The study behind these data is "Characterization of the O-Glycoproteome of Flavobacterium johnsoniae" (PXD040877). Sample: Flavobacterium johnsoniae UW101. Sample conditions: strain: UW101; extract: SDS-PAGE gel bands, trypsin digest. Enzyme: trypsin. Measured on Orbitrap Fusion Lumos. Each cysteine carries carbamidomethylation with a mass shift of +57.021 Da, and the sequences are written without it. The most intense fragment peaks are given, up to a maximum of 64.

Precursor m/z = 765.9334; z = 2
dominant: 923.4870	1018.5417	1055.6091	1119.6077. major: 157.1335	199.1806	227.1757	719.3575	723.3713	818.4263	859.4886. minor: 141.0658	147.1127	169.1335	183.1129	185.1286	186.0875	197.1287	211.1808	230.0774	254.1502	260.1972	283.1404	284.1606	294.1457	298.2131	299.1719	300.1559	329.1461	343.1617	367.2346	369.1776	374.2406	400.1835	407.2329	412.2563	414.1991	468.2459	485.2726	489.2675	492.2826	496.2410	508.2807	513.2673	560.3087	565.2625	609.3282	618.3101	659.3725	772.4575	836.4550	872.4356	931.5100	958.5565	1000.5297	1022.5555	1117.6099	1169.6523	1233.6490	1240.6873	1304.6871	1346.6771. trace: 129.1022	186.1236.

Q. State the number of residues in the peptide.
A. Its length is 14 residues.

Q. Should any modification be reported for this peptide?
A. Yes. Reportable: oxidation on M12.

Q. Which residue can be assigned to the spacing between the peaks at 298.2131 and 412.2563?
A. Gap: 114.0432 | Match: asparagine (N) | Residue mass: 114.0429

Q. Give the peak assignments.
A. y1+ = 147.1127; y2+ = 260.1972; y3+ = 407.2329; y4+ = 508.2807; y5+ = 609.3282; y6+ = 723.3713; y7+ = 836.4550; y8+ = 923.4870; y9+ = 1022.5555; y10+ = 1119.6077; y10++ = 560.3087; y11+ = 1233.6490; y12+ = 1304.6871; b2+ = 227.1757; b3+ = 298.2131; b4+ = 412.2563; y1-H2O+ = 129.1022; y6-CH4SO+ = 659.3725; y7-CH4SO+ = 772.4575; y8-CH4SO+ = 859.4886; y9-CH4SO+ = 958.5565; y10-CH4SO+ = 1055.6091; y11-CH4SO+ = 1169.6523; y12-CH4SO+ = 1240.6873; b5-NH3+ = 492.2826; a2+ = 199.1806; internal ANP = 283.1404; internal PVS = 284.1606; internal LAN = 299.1719

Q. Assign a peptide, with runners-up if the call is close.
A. LLANPVSINTTM[Oxidation]IK
Chance of being right: 99%
Not ruled out: -
Probable co-eluting peptide: ALDNVSIVTEDNLK/2 at m/z 765.90, with b2+ = 185.1286; b3+ = 300.1559; y3+ = 374.2406; b4+ = 414.1991; y4+ = 489.2675; b5+ = 513.2673; y5+ = 618.3101; y6+ = 719.3575; y7+ = 818.4263; y8+ = 931.5100; y9+ = 1018.5417; y10+ = 1117.6099; y12+ = 1346.6771